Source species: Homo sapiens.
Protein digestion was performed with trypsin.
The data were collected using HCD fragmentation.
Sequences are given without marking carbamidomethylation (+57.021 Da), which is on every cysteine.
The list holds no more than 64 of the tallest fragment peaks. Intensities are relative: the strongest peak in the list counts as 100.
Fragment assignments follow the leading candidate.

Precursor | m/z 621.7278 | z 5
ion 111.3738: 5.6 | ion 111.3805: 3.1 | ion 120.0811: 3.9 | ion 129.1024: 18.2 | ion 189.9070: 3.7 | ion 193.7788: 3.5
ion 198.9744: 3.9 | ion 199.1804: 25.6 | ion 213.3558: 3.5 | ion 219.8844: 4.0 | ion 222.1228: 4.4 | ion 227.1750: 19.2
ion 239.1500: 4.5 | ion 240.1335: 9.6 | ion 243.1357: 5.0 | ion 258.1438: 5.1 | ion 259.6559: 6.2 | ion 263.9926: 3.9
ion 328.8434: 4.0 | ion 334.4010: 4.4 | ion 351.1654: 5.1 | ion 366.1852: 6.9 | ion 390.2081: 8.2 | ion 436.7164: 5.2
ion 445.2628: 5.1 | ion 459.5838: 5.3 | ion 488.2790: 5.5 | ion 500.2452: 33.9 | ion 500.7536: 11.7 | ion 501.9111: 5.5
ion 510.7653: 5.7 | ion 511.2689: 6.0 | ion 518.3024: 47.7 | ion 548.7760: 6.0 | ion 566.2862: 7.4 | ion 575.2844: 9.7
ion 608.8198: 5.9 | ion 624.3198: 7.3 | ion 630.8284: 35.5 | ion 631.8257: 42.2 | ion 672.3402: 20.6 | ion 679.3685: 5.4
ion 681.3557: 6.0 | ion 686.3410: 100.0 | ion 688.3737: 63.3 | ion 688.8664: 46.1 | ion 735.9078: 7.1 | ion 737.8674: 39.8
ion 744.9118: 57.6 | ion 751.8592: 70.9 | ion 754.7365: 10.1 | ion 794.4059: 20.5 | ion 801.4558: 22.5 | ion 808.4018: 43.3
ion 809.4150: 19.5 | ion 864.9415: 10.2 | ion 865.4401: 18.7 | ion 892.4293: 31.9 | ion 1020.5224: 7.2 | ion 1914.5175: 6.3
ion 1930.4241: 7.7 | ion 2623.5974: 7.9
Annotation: y4 (518.3024); y4++ (259.6559); y7 +MQD (892.4293); y8 +K (1020.5224); y8++ (510.7653); y9++ +E (575.2844); y10++ +L (631.8257); y11++ +L (688.3737); y12++ +L (744.9118); y13++ +L (801.4558); b9++ (500.2452); b10++ +P (548.7760); b10+++ (366.1852); b12++ +FQ (686.3410); b13++ +M (751.8592); b14++ +L (808.4018); b15++ +L (864.9415); y1-H2O (129.1024); y2-NH3 (258.1438); y9-H2O++ (566.2862); y11-H2O++ (679.3685); y12-H2O++ (735.9078); LL-CO internal (199.1804); LL internal (227.1750); F immonium (120.0811); y8++ isotope (511.2689); b15++ isotope (865.4401)
Proposed sequence: GADEQRRSVPFQMLLLLEKMQDSRQK at M+1
Confidence in the match: good
Mods: none; Formula: C132H223N41O41S2; Theoretical neutral mass: 3102.6067 Da; Explained intensity: 66%; Neutral mass: 3103.603 Da (M+1 peak); Stretches of unproven order: G1-V9, F11-Q12, M20-D22, S23-K26